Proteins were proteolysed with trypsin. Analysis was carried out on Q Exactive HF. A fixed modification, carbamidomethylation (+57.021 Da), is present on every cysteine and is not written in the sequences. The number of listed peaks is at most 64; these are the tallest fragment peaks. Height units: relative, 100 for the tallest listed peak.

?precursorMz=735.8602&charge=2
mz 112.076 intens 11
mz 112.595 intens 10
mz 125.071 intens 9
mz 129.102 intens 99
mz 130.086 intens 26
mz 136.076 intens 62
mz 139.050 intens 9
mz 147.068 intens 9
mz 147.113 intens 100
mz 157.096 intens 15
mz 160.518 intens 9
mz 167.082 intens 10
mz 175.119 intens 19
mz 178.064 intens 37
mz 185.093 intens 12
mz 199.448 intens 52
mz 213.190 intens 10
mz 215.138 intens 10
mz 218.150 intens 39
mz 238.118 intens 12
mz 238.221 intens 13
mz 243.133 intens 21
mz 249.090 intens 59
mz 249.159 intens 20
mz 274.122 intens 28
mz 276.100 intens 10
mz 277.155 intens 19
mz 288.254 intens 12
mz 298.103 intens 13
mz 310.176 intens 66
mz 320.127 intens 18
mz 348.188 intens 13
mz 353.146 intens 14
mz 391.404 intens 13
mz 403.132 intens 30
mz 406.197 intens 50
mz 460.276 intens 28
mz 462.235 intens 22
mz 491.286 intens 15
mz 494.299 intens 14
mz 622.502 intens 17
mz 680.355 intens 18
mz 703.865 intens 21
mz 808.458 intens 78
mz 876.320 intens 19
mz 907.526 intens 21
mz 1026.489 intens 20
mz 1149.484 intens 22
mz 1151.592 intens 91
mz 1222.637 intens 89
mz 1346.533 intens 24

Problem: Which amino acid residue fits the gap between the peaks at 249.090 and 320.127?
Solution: Here the gap is 71.037, a match for alanine (A) with its residue mass of 71.037.

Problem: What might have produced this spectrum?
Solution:
#1 M[+15.9949]TADEVKEQIYK 0.99

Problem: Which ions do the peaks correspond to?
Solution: 129.102 -> y1-H2O, 130.086 -> y1-NH3, 136.076 -> imm. Y, 147.113 -> y1, 185.093 -> b2-CH4SO, 249.090 -> b2, 249.159 -> internal IY-CO, 277.155 -> internal IY, 310.176 -> y2, 320.127 -> b3, 680.355 -> y5, 703.865 -> precursor-CH4SO^2, 808.458 -> y6, 907.526 -> y7, 1151.592 -> y9, 1222.637 -> y10

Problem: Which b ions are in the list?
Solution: b2 and b3.

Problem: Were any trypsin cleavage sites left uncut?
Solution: 1 missed: after K7.